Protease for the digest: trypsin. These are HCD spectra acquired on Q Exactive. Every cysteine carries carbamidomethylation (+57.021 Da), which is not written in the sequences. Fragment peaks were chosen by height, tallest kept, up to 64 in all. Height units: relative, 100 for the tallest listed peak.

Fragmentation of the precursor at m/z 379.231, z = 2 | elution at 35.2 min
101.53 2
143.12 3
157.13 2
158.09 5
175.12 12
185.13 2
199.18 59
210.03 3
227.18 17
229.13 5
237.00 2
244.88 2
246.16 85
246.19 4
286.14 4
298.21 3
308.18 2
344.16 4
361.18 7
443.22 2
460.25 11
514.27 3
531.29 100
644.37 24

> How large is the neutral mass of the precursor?
The value is 756.447 Da, the product of (m/z − 1.00728) and 2.

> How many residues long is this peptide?
7 residues.

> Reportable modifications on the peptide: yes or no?
No.

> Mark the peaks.
175.12 y1
246.16 y2
361.18 y3
460.25 y4
531.29 y5
644.37 y6
227.18 b2
158.09 y1-NH3
229.13 y2-NH3
344.16 y3-NH3
443.22 y4-NH3
514.27 y5-NH3
199.18 a2
157.13 int LA-CO
185.13 int LA
286.14 int AVD

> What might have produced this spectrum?
LLAVDAR [near certain]